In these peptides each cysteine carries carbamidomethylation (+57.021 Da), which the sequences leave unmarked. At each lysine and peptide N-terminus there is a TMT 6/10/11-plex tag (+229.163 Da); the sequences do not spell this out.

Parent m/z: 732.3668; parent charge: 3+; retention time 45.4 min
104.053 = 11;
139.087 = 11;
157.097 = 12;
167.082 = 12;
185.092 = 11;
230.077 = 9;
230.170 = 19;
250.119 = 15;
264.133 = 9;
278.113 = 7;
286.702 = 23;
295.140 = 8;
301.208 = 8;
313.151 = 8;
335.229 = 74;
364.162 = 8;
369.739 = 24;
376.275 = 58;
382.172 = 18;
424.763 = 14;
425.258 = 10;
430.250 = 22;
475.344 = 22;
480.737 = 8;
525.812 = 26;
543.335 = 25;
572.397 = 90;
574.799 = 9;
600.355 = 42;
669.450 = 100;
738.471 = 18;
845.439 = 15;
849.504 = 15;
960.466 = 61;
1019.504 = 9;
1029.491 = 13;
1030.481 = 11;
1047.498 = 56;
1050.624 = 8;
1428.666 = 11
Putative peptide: AELGMNDSPSQS(ph)PPVK
Probability correct: 98%
Runners-up: nothing close
Mods: phosphorylation on S12
Calculated monoisotopic mass: 2194.0747 Da
Matched intensity: 86%
Backbone bonds with an ion: 11 of 15
Observed mass: 2194.079 Da
Fragment ions: 669.45 (y4) | 572.40 (y3) | 335.23 (y4 2+) | 960.47 (b7) | 376.28 (y1) | 1047.50 (b8) | 600.36 (b4) | 525.81 (y8-H3PO4 2+) | 543.34 (b3) | 369.74 (y5-H3PO4 2+) | 286.70 (y3 2+) | 430.25 (b2) | 475.34 (y2) | 230.17 (cleaved tag) | 738.47 (y5-H3PO4) | 845.44 (b6) | 1029.49 (b8-H2O) | 157.10 (int(SP-CO)) | 167.08 (int(SP-H2O)) | 1428.67 (b12-H3PO4) | 185.09 (int(SP)) | 104.05 (M immonium) | 230.08 (int(ND)) | 574.80 (y8 2+) | 1019.50 (a8) | 1050.62 (y8-H3PO4) | 301.21 (b1) | 313.15 (int(PSQ)) | 295.14 (int(PSQ-H2O))

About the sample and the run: Sample source (organism): Mus musculus. Experimental condition: material: liver; extract: phosphopeptides (IMAC enrichment). Cleavage enzyme: trypsin. Spectra were recorded on Q Exactive Plus using HCD fragmentation.